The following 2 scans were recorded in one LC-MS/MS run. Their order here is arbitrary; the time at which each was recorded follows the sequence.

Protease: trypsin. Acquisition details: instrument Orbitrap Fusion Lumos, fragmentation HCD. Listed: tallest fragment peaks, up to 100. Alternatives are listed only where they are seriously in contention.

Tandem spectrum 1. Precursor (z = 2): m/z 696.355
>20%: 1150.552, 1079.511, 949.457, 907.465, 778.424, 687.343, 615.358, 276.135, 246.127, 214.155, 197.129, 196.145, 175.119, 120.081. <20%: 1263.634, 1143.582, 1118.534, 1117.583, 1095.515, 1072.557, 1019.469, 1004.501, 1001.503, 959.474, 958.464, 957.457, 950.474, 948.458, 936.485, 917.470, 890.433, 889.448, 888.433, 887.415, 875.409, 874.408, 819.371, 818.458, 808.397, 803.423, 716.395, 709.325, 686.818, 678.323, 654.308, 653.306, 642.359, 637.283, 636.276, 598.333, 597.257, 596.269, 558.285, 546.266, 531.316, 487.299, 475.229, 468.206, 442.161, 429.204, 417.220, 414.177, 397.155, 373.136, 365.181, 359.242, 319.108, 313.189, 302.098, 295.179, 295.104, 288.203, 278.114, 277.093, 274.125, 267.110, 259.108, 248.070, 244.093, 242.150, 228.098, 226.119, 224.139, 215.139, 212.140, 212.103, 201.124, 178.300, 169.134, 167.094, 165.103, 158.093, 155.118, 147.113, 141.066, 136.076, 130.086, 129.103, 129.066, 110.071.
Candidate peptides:
  QIAD(+57.02)EYQQALR - 90%
Marked peaks:
mz,ion
136.076,immonium Y
158.093,y1-NH3
175.119,y1
214.155,a2
224.139,b2-H2O
242.150,b2
244.093,internal-AD(+57.02)
288.203,y2
295.179,b3-H2O
302.098,internal-D(+57.02)E
313.189,b3
359.242,y3
373.136,internal-AD(+57.02)E
468.206,b4-NH3
487.299,y4
596.269,b5-H2O
597.257,b5-NH3
598.333,y5-NH3
615.358,y5
687.343,parent-H2O^2+
778.424,y6
889.448,y7-H2O
890.433,y7-NH3
907.465,y7
1079.511,y8
1150.552,y9
1263.634,y10
Recorded at 25.6 min

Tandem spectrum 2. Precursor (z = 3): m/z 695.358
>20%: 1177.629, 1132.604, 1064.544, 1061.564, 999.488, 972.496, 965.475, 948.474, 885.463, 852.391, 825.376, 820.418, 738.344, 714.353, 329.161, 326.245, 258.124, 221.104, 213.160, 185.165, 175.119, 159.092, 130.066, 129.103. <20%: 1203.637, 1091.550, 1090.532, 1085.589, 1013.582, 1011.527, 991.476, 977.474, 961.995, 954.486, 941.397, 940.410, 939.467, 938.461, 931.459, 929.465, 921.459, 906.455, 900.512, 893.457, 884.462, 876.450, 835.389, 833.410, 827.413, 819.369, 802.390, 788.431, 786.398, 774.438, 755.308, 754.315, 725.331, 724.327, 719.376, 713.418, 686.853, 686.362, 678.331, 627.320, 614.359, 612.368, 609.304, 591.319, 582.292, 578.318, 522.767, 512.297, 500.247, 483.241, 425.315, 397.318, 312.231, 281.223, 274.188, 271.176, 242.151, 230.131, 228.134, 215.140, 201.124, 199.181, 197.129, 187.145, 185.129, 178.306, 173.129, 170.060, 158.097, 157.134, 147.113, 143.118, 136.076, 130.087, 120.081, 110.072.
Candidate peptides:
  RIWGVTGDSLN(+0.98)GLSDSLHR - 99%
Marked peaks:
mz,ion
110.072,immonium H
159.092,immonium W
175.119,y1
500.247,y9^2+
512.297,y4
609.304,y5-H2O
612.368,b5
627.320,y5
713.418,b6
714.353,y6
786.398,y15^2+
884.462,y8
885.463,b8
954.486,b9-H2O
972.496,b9
999.488,y9
1085.589,b10
Recorded at 41.2 min